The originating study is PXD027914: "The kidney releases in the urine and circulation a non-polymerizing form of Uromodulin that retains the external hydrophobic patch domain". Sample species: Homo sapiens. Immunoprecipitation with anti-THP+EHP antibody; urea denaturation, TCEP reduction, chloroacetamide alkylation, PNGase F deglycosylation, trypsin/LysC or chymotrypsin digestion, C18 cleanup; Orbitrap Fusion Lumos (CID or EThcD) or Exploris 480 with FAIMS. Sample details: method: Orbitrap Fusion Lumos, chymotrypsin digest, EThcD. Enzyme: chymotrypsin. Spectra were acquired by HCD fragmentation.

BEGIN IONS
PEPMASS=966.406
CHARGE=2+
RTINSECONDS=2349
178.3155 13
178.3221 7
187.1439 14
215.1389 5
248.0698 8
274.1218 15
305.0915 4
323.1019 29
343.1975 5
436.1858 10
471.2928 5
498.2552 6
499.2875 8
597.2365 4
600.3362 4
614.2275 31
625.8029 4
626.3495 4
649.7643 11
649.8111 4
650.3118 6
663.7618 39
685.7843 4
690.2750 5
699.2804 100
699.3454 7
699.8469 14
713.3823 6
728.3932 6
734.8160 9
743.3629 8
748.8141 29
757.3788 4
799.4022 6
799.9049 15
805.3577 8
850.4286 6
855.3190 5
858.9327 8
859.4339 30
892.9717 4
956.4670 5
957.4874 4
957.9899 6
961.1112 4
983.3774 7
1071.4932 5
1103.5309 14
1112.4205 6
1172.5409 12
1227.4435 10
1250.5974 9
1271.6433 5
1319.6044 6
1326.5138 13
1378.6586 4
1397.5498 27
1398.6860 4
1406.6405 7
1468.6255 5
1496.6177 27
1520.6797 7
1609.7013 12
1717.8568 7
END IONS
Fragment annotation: 323.10 y3 | 436.19 y4 | 855.32 b7 | 983.38 b8 | 1112.42 b9 | 1227.44 b10 | 614.23 b10(2+) | 1326.51 b11 | 663.76 b11(2+) | 1397.55 b12 | 699.28 b12(2+) | 1496.62 b13 | 748.81 b13(2+) | 1609.70 b14 | 805.36 b14(2+) | 305.09 y3-H2O | 690.28 b12-H2O(2+) | 1468.63 a13 | 248.07 internal C[+57.0215]S | 274.12 internal IC[+57.0215]
Best candidate: GFHDC[+57.0215]THQEDVAVIC[+57.0215]SG
Conf.: 0.99
Modified residues: carbamidomethylation on C5 and carbamidomethylation on C15
Elemental formula: C79H118N24O29S2
Calculated mass: 1930.7938 Da
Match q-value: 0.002
Protein match: CD5 antigen-like (CD5L, O43866)
Position in protein: 331-347
Protein's organism: Homo sapiens
Stretches of unproven order: G1-H7, C15-G17